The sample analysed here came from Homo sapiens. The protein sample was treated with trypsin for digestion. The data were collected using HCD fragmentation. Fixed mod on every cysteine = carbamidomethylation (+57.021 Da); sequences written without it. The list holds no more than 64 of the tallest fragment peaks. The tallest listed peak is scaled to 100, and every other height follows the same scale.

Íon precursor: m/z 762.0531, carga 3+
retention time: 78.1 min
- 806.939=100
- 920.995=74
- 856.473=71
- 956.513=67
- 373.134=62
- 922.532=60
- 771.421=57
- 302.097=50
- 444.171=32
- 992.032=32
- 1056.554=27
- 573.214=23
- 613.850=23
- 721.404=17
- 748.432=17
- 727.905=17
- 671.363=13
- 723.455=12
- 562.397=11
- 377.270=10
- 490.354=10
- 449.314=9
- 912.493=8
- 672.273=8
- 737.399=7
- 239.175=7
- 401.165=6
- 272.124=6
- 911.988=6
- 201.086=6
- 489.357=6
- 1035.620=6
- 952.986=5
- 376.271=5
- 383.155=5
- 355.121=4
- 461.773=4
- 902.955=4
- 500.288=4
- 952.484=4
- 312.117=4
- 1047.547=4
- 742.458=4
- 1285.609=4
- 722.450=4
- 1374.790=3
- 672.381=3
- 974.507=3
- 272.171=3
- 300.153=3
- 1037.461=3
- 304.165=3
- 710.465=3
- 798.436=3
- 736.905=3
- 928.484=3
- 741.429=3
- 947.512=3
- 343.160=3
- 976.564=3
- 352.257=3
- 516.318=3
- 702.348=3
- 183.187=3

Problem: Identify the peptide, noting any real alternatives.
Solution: {"[+43.0058]-EEAAEVASLDVANIISGSGRPR": "very high"}

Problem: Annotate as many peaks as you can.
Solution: 201.086 EA internal, 272.124 EAA internal, 272.171 y2, 300.153 AEV internal, 302.097 b2, 355.121 b3-H2O, 373.134 b3, 401.165 EAAE internal, 444.171 b4, 573.214 b5, 613.850 y12^2, 671.363 y13^2, 727.905 y14^2, 771.421 y15^2, 806.939 y16^2, 856.473 y17^2, 911.988 y18-H2O^2, 912.493 y18-H2O^2 iso1, 920.995 y18^2, 947.512 y19-H2O^2, 956.513 y19^2, 992.032 y20^2, 1047.547 y21-H2O^2, 1056.554 y21^2

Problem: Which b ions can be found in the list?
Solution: b2, b3, b4 and b5.

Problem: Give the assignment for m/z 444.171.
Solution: Ion b4 is the peak at m/z 444.171: the first 4 residues (EEAA), charge 1+.